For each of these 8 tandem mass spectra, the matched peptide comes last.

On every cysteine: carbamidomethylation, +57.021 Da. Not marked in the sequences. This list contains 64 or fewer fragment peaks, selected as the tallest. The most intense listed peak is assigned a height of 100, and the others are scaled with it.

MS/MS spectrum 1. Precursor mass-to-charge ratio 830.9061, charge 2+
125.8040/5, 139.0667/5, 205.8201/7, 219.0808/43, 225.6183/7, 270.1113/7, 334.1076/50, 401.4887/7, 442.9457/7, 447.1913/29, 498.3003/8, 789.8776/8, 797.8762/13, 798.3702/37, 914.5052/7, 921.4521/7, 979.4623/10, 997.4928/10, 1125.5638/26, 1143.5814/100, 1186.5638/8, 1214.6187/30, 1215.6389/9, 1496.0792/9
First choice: M[Oxidation]ADLAPSGTATMHTIK
Confidence: 90%
Fragment ions:
y4: 498.30
y11: 1143.58
y12: 1214.62
b2: 219.08
b3: 334.11
b4: 447.19
y11-18: 1125.56

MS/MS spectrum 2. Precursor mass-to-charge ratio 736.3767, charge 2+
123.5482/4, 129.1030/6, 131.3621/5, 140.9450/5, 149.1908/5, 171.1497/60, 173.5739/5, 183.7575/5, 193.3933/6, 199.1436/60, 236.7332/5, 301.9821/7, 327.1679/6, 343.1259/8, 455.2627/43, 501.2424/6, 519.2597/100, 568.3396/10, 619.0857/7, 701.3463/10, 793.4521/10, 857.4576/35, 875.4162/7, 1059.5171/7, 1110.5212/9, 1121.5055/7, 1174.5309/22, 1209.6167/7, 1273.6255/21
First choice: VVVDDSPLQPAM[Oxidation]GK
Confidence: 90%
Fragment ions:
y5: 519.26
y8: 857.46
y10: 1059.52
y11: 1174.53
y12: 1273.63
b2: 199.14
y1-18: 129.10
y5-64: 455.26
y12-64: 1209.62
a2: 171.15

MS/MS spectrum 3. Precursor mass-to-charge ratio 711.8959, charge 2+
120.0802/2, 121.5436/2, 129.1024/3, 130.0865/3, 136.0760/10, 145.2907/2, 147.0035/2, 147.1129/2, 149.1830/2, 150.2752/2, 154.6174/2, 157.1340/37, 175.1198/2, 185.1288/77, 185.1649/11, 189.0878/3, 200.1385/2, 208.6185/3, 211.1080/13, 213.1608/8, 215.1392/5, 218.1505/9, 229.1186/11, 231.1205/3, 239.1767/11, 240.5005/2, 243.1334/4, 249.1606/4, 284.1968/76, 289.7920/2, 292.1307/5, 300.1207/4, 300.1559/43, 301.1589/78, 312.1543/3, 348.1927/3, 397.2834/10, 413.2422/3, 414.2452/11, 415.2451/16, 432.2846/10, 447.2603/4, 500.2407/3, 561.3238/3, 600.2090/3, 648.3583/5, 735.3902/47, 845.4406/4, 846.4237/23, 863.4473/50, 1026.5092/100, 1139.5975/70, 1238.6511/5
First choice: ALVLYQSSETIAK
Confidence: 99%
Fragment ions:
y1: 147.11
y2: 218.15
y4: 432.28
y5: 561.32
y6: 648.36
y7: 735.39
y8: 863.45
y9: 1026.51
y10: 1139.60
b2: 185.13
b3: 284.20
b4: 397.28
y1-18: 129.10
y1-17: 130.09
y2-18: 200.14
y8-17: 846.42
b8-17: 845.44
a2: 157.13
internal-LV-28: 185.16
internal-LV: 213.16
internal-TI: 215.14
internal-YQ: 292.13
immonium Y: 136.08

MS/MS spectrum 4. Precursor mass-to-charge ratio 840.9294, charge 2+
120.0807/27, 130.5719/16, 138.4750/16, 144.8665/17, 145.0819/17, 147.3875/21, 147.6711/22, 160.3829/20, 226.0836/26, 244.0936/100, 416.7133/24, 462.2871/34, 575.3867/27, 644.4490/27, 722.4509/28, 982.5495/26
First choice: ENINVEEMFLTITK
Confidence: 90%
Fragment ions:
y4: 462.29
y5: 575.39
y6: 722.45
b2: 244.09
b2-18: 226.08
immonium F: 120.08

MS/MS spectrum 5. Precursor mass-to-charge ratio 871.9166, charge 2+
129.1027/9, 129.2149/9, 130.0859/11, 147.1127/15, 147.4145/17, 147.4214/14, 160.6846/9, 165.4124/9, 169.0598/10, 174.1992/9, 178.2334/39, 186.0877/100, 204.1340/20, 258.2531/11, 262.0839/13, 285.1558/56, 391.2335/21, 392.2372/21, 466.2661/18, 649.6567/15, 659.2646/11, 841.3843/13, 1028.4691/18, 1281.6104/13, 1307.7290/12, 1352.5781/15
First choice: GQVIDTSM[Oxidation]TEGAAYVGK
Confidence: 90%
Fragment ions:
y1: 147.11
y2: 204.13
y4: 466.27
b2: 186.09
b3: 285.16
y1-18: 129.10
y1-17: 130.09
b2-17: 169.06

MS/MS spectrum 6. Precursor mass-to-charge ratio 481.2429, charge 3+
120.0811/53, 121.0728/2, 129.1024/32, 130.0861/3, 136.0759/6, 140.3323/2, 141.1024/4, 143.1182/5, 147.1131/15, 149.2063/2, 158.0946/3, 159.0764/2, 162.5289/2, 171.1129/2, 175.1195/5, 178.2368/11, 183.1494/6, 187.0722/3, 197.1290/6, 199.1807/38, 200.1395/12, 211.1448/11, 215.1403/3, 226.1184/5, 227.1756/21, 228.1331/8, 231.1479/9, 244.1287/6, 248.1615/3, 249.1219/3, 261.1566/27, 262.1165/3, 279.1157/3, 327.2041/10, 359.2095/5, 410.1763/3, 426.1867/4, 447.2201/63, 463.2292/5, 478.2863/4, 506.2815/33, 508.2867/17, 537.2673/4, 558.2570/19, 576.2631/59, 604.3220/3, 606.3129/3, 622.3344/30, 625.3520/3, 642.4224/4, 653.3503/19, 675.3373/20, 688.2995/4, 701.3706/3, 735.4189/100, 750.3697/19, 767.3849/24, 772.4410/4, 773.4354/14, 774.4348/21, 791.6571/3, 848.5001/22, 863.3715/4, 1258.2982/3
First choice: KVMFFNVEGENK
Confidence: 99%
Fragment ions:
y1: 147.11
y2: 261.16
y4: 447.22
y5: 576.26
y6: 675.34
b3: 359.21
b4: 506.28
b5: 653.35
b6: 767.38
y1-18: 129.10
y1-17: 130.09
y2-17: 244.13
y5-18: 558.26
b2-17: 211.14
b6-17: 750.37
a4: 478.29
a5: 625.35
internal-EG-28: 159.08
internal-EG: 187.07
internal-MF: 279.12
internal-MFF: 426.19
immonium F: 120.08

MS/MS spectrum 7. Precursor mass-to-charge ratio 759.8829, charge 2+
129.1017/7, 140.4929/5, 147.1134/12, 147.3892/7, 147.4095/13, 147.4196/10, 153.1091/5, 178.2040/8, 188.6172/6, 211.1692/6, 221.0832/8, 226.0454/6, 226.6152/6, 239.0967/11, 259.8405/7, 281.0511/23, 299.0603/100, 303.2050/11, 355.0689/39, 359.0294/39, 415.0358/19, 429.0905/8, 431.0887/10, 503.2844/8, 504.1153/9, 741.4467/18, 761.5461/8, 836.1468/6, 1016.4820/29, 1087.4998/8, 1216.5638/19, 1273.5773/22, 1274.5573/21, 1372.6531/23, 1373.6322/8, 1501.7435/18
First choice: RLEGLTACDAEGVK
Confidence: 90%
Fragment ions:
y1: 147.11
y3: 303.21
y5: 503.28
b9: 1016.48
b10: 1087.50
b11: 1216.56
b12: 1273.58
b13: 1372.65
y1-18: 129.10

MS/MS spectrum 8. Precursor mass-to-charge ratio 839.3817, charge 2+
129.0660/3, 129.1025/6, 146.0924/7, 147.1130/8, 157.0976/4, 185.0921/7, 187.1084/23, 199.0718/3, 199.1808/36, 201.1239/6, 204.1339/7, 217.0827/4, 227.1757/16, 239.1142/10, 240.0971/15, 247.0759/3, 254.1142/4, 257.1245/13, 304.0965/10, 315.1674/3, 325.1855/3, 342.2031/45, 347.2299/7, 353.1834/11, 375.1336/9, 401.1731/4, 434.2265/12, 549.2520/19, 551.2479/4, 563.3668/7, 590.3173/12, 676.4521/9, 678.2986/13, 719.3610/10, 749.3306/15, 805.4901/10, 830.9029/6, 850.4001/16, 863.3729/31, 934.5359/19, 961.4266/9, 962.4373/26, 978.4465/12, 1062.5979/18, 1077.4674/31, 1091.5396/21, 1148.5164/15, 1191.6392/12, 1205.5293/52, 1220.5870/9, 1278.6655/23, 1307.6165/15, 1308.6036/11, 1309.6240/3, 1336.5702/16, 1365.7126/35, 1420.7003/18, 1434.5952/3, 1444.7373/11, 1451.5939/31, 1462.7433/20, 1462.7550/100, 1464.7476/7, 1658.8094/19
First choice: LLDMGADVNAEDTEGK
Confidence: 99%
Fragment ions:
y1: 147.11
y2: 204.13
y4: 434.23
y5: 549.25
y6: 678.30
y7: 749.33
y8: 863.37
y9: 962.44
y10: 1077.47
y11: 1148.52
y12: 1205.53
y13: 1336.57
y14: 1451.59
b2: 227.18
b3: 342.20
y1-18: 129.10
y2-17: 187.11
y3-18: 315.17
a2: 199.18
internal-GA: 129.07
internal-DT-18: 199.07
internal-DT: 217.08
internal-DM: 247.08
internal-DMG: 304.10
internal-DMGA: 375.13

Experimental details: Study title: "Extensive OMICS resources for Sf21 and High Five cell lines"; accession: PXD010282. Organisms in this study: Spodoptera frugiperda and Trichoplusia ni. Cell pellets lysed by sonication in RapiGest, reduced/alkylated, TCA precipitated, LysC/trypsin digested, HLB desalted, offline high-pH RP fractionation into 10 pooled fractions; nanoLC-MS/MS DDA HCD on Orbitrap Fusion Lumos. Proteins were cut into peptides with trypsin. These are deconvoluted peaks, so an ion of higher charge, the precursor included, can appear at its 1+ m/z.